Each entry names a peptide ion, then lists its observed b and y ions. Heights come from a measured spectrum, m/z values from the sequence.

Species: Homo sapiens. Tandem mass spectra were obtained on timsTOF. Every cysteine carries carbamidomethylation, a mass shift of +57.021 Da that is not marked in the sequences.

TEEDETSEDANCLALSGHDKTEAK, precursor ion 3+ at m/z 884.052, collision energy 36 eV
-----
929.934,999 "y17++"
475.167,900 "b4"
1088.495,882 "y20++"
772.380,684 "y14++"
973.450,630 "y18++"
1023.973,612 "y19++"
360.140,549 "b3"
486.741,513 "y9++"
1146.008,513 "y21++"
1156.596,504 "y11"
604.210,486 "b5"
1085.559,459 "y10"
705.257,450 "b6"
1210.530,450 "y22++"
-----

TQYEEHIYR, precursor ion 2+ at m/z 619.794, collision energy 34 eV
-----
338.182,999 "y2"
1009.474,751 "y7"
1137.532,456 "y8"
588.325,416 "y4"
846.410,375 "y6"
230.114,365 "b2"
717.368,309 "y5"
451.266,294 "y3"
901.405,203 "b7"
-----

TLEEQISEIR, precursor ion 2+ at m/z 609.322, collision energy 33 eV
-----
874.463,999 "y7"
344.182,195 "b3"
288.203,190 "y2"
417.246,179 "y3"
601.283,170 "b5"
1116.589,122 "y9"
504.278,53 "y4"
-----

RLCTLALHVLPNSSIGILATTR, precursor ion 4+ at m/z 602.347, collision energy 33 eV
-----
561.336,999 "y5"
731.441,785 "y7"
738.411,513 "b13++"
694.895,473 "b12++"
866.980,424 "b16++"
483.271,388 "b8++"
532.805,370 "b9++"
589.347,348 "b10++"
448.251,343 "y4"
644.355,254 "b5"
828.476,245 "b7"
377.214,156 "y3"
1177.687,143 "b10"
715.392,138 "b6"
674.420,134 "y6"
844.525,112 "y8"
965.535,107 "b8"
-----

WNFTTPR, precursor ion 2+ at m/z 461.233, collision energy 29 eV
-----
735.378,999 "y6"
474.267,874 "y4"
301.130,684 "b2"
272.172,624 "y2"
621.336,489 "y5"
373.219,299 "y3"
448.198,54 "b3"
-----

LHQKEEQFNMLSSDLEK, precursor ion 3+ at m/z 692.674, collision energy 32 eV
-----
791.415,999 "y7"
520.762,882 "b8++"
643.303,874 "b10++"
743.361,780 "b12++"
396.211,741 "y7++"
849.406,671 "y14++"
577.783,632 "b9++"
592.287,617 "y10++"
893.448,609 "b7"
913.435,554 "y15++"
251.150,539 "b2"
389.239,539 "y3"
678.330,531 "y6"
844.391,492 "b14++"
1040.516,484 "b8"
1036.498,437 "y9"
591.298,429 "y5"
965.454,281 "b16++"
922.455,226 "y8"
636.346,172 "b5"
765.389,164 "b6"
-----

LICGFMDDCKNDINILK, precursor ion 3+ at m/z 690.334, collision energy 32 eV
-----
921.913,999 "y15++"
387.206,777 "b3"
559.305,688 "y9++"
444.228,651 "b4"
487.324,651 "y4"
674.332,629 "y11++"
739.853,577 "y12++"
841.897,555 "y14++"
616.819,459 "y10++"
829.478,437 "y7"
978.455,422 "y16++"
600.408,414 "y5"
1232.630,414 "y10"
957.573,370 "y8"
715.435,355 "y6"
813.387,274 "y13++"
722.336,178 "b6"
848.860,67 "b14++"
-----